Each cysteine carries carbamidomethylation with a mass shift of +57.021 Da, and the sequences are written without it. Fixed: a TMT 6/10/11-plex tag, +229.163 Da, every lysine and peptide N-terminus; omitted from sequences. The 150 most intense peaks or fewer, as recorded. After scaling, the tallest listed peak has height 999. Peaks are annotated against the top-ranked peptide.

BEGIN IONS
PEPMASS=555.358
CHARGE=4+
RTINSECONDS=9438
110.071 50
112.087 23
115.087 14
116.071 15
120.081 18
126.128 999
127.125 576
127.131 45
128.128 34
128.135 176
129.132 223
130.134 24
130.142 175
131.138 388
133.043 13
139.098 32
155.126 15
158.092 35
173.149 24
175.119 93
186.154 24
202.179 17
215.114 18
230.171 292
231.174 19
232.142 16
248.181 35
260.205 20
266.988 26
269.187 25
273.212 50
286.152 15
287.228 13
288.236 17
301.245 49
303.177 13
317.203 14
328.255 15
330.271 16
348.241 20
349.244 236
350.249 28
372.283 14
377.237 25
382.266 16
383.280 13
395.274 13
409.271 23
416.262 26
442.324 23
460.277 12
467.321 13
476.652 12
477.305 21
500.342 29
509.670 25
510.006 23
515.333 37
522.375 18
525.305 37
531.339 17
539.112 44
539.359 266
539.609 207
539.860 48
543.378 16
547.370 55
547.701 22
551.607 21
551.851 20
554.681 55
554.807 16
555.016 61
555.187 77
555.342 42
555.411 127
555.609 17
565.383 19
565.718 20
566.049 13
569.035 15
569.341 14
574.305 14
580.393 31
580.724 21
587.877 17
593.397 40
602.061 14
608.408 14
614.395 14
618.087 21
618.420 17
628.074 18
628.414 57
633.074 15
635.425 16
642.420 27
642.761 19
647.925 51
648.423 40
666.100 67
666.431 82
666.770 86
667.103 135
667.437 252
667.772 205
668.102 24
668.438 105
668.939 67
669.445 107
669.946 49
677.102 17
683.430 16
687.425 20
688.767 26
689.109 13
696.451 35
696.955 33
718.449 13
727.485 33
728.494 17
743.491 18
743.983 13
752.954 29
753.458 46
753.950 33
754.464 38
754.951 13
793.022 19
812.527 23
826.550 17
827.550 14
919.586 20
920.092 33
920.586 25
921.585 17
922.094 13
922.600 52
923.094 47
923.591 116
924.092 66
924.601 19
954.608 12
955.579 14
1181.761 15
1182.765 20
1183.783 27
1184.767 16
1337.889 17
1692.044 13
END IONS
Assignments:
y_1 +R: 175.119
y_2 +G: 232.142
y_3 +A: 303.177
y_4 +L: 416.262
y_5 +V: 515.333
y_6 +L: 628.414
y_7 +V: 727.485
y_8 +V: 826.550
y_9(3+) +K: 395.274
y_11 +PG: 1337.889
y_11(2+): 669.445
b_1 +F: 377.237
y_1-NH3: 158.092
y_2-NH3: 215.114
y_3-NH3: 286.152
b_2-CH4SO: 460.277
a_1: 349.244
parent-CH4SO(4+): 539.359
Imm-R-NH3: 112.087
Imm-F: 120.081
tag ion: 230.171
reporter: 126.128
reporter: 127.125
reporter: 127.131
reporter: 128.128
reporter: 128.135
reporter: 129.132
reporter: 130.134
reporter: 130.142
reporter: 131.138
tag ion iso1: 231.174
a_1 iso1: 350.249
parent-CH4SO(4+) iso1: 539.609
parent-CH4SO(4+) iso2: 539.860
y_11(2+) iso1: 669.946
y_7 iso1: 728.494
y_8 iso1: 827.550
Leading candidate: FM[Oxidation]KPGKVVLVLAGR (confidence 0.99)
Protein match: Large ribosomal subunit protein eL27 (Rpl27, P61358); Protein's organism: Mus musculus; Residues whose order the peaks leave open: M2-K3, P4-G5

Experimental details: In terms of species, the sample is from Mus musculus. Experimental condition: strain: C3H/10T1/2; material: cell lysate; extract: 4xS1m aptamer RNA pulldown, RNase A eluate. Digest: trypsin. Fragmentation was carried out by HCD, with LTQ Orbitrap Elite as the instrument.